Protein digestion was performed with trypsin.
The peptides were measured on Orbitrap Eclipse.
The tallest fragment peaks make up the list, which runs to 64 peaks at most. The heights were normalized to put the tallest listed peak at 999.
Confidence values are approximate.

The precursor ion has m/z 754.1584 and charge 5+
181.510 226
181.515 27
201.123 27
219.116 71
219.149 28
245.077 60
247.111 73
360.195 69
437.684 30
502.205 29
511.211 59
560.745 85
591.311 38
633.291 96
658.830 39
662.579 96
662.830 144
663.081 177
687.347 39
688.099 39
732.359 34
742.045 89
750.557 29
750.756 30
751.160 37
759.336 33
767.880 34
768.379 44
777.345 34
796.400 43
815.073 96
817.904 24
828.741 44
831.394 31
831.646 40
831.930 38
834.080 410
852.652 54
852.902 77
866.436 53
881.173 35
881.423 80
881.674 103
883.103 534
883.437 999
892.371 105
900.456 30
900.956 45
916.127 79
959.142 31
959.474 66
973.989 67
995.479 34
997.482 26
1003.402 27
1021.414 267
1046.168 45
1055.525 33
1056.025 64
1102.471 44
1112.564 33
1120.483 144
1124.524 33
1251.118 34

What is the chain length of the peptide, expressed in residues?
Residues: 33.

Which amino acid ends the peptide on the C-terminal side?
The residue is arginine (R).

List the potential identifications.
M[Oxidation]VLSGEGSDEVFGGYLYFHKAPNKEEFQSETVR (confidence 99%)

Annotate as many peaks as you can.
201.123 = internal LS, 219.116 = a2, 245.077 = internal DE, 247.111 = b2, 360.195 = b3, 591.311 = y5, 633.291 = b6, 732.359 = y12^2, 750.557 = precursor-H2O^5, 750.756 = precursor-NH3^5, 759.336 = b8-H2O, 767.880 = y13^2, 768.379 = y13^2 iso1, 777.345 = b8, 815.073 = y20^3, 831.930 = y14^2, 834.080 = y21^3, 866.436 = y7, 883.103 = y22^3, 883.437 = y22^3 iso1, 892.371 = b9, 900.456 = y15^2, 900.956 = y15^2 iso1, 916.127 = y23^3, 959.142 = y24^3, 959.474 = y24^3 iso1, 973.989 = y16^2, 995.479 = y8, 997.482 = y25^3, 1003.402 = b10-H2O, 1021.414 = b10, 1055.525 = y17^2, 1056.025 = y17^2 iso1, 1102.471 = b11-H2O, 1120.483 = b11, 1124.524 = y9

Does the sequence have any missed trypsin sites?
2, after K20 and K24.

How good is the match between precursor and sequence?
Against the calculated m/z of 754.1597, the error is -1.7 ppm.